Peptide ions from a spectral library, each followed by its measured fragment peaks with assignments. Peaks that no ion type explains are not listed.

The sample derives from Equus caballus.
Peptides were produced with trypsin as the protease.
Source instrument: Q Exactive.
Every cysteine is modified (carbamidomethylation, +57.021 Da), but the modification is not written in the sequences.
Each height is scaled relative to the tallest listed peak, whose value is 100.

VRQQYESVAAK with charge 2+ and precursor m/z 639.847
102.0557:16 "immonium E"; 129.1028:96 "y1-H2O"; 130.0868:60 "y1-NH3"; 136.0760:14 "immonium Y"; 147.1133:100 "y1"; 200.1398:10 "y2-H2O"; 218.1506:57 "y2"; 239.1509:9 "b2-NH3";
289.1877:39 "y3"; 446.2217:16 "b7++"; 804.4006:16 "b6"; 873.4210:25 "b7-H2O"; 891.4341:42 "b7"; 962.5065:35 "a8"; 990.5004:23 "b8"; 1033.5381:30 "a9";
1061.5377:31 "b9"; 1104.5836:27 "a10"; 1132.5710:16 "b10"
Reliability: 0.99

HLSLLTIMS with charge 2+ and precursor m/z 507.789
104.0535:100 "immonium M"; 106.0505:14 "y1"; 110.0718:59 "immonium H"; 201.1237:12 "int. LS"; 215.1392:10 "int. LT"; 223.1556:17 "a2"; 237.0912:15 "y2"; 251.1506:49 "b2";
338.1830:12 "b3"; 433.2565:9 "b4-H2O"; 451.2191:61 "y4"; 451.2662:18 "b4"; 564.3514:16 "b5"; 647.3889:60 "b6-H2O"; 665.3976:22 "b6"; 760.4672:8 "b7-H2O"
Reliability: 0.99

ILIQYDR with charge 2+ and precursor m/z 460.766
101.0716:9 "immonium Q"; 112.0874:11 "immonium R-NH3"; 136.0761:78 "immonium Y"; 158.0926:12 "y1-NH3"; 175.1194:97 "y1"; 199.1810:100 "a2"; 227.1758:40 "b2"; 242.1500:15 "int. IQ";
273.1198:11 "y2-NH3"; 279.0977:6 "int. YD"; 290.1460:6 "y2"; 436.1835:13 "y3-NH3"; 453.2109:31 "y3"; 563.2582:8 "y4-H2O"; 564.2423:14 "y4-NH3"; 581.2694:45 "y4";
694.3529:93 "y5"; 807.4387:32 "y6"
Reliability: 0.99

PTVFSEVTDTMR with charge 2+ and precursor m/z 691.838
102.0557:13 "immonium E"; 120.0813:61 "immonium F"; 158.0929:5 "y1-NH3"; 171.1133:56 "a2"; 173.1290:21 "int. TV-CO"; 175.1196:36 "y1"; 181.0976:100 "b2-H2O"; 199.1084:70 "b2";
201.1239:37 "int. TV"; 229.1187:12 "int. EV"; 280.1663:35 "b3-H2O"; 298.1765:20 "b3"; 407.2083:31 "y3"; 623.2820:18 "y5"; 722.3523:21 "y6"; 851.3964:17 "y7";
938.4277:66 "y8"; 1085.4960:78 "y9"; 1184.5635:30 "y10"; 1285.6101:21 "y11"
Reliability: 0.99

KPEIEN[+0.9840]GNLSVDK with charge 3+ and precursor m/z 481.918
102.0557:78 "immonium E"; 129.1027:91 "y1-H2O"; 130.0867:38 "y1-NH3"; 147.1131:73 "y1"; 159.1132:32 "int. SV-CO"; 172.0722:13 "int. GN"; 173.1289:28 "int. LS-CO"; 183.1133:12 "int. LS-H2O";
187.1084:13 "int. SV"; 199.1083:17 "int. PE-CO"; 201.1239:11 "int. LS"; 209.0926:10 "int. PE-H2O"; 209.1287:10 "b2-NH3"; 226.1555:37 "b2"; 227.1030:35 "int. PE"; 244.1299:21 "y2-H2O";
245.1132:9 "y2-NH3"; 262.1404:100 "y2"; 337.1880:31 "b3-H2O"; 340.1873:25 "int. PEI"; 355.1988:26 "b3"; 361.2096:37 "y3"; 440.2877:12 "a4"; 448.2414:83 "y4";
450.2717:10 "b4-H2O"; 468.2829:57 "b4"; 469.2302:12 "int. PEIE"; 561.3261:21 "y5"; 597.3253:25 "b5"; 715.3646:17 "y7-NH3"; 769.3749:14 "b7"; 830.3931:12 "y8-NH3";
847.4139:8 "y8"; 883.4167:24 "b8"
Reliability: 0.90